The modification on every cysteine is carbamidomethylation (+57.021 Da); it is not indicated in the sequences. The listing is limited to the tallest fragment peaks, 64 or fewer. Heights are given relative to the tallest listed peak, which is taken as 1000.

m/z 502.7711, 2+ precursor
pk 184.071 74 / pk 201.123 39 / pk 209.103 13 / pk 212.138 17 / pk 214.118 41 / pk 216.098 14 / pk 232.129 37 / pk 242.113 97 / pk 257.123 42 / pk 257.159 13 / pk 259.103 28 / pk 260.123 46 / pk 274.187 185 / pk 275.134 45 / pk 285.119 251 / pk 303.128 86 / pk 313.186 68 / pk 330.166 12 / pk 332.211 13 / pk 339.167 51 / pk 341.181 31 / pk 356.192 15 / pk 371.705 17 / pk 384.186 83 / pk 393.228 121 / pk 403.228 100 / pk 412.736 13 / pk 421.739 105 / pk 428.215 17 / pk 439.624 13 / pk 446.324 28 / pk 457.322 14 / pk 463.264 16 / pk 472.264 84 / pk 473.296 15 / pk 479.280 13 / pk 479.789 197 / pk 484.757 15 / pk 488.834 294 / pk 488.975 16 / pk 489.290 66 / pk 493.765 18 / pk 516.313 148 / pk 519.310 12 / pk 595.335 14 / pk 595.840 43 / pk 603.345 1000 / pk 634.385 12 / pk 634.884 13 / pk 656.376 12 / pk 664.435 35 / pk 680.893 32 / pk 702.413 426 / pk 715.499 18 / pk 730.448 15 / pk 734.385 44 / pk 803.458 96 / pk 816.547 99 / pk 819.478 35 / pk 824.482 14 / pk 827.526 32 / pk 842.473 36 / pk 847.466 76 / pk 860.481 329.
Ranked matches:
1. (carb)-TGTVSLEVR	0.99
Calculated mass: 1003.5298 Da
Precursor error: -2.2 ppm
Share of listed intensity explained: 63%
From protein: Fatty acid synthase (FASN, P49327)
Neutral mass: 1003.528 Da
Peak labels: b2-H2O at 184.071, int TV at 201.123, y2-NH3 at 257.159, y2 at 274.187, a3 at 275.134, b3-H2O at 285.119, b3 at 303.128, int SLE at 330.166, b4-H2O at 384.186, y7-H2O²⁺ at 393.228, y3 at 403.228, y8-H2O²⁺ at 421.739, precursor-H2O²⁺ at 493.765, y4 at 516.313, y5 at 603.345, y6 at 702.413, y7 at 803.458, y8-H2O at 842.473, y8 at 860.481

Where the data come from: Organism: Homo sapiens. Experimental condition: strain: BT-474; material: cultured breast cancer cells; extract: full proteome, hydrophilic strong anion exchange fractionation; fraction: 4. Proteolysis: trypsin. Method used for fragmentation: HCD.